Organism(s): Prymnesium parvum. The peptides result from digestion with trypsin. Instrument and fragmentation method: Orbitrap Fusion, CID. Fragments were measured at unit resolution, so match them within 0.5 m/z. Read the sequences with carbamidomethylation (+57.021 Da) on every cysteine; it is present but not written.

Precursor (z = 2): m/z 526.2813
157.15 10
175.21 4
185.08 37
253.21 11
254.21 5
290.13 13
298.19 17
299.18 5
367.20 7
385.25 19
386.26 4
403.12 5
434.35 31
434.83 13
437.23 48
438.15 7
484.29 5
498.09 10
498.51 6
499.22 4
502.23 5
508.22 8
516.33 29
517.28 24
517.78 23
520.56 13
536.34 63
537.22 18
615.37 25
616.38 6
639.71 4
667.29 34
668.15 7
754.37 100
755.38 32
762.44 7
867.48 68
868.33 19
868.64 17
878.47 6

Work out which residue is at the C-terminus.
It is arginine (R).

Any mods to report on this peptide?
No.

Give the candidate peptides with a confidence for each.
{"LAISMVFDR": "99%"}

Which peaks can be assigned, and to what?
- y6, 754.37
- y7, 867.48
- y4, 536.34
- y3, 437.23
- b2, 185.08
- y5, 667.29
- y6 iso1, 755.38
- y7++, 434.35
- b5, 516.33
- b6, 615.37
- y7 iso1, 868.33
- b4, 385.25
- y4 iso1, 537.22
- b3, 298.19
- y2, 290.13
- a2 or y1-H2O, 157.15
- y5 iso1, 668.15
- b4-H2O, 367.20
- b7, 762.44
- y3 iso1, 438.15
- b6 iso1, 616.38
- b4 iso1, 386.26
- y1, 175.21

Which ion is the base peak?
The signal at m/z 754.37 corresponds to y6, namely the last 6 residues (SMVFDR), charge 1+.

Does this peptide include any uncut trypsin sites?
No, none.

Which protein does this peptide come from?
Uncharacterized protein (AB1Y20_006829, A0AB34IZZ9), residues 33 to 41.

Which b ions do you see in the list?
b2, b3, b4, b5, b6 and b7.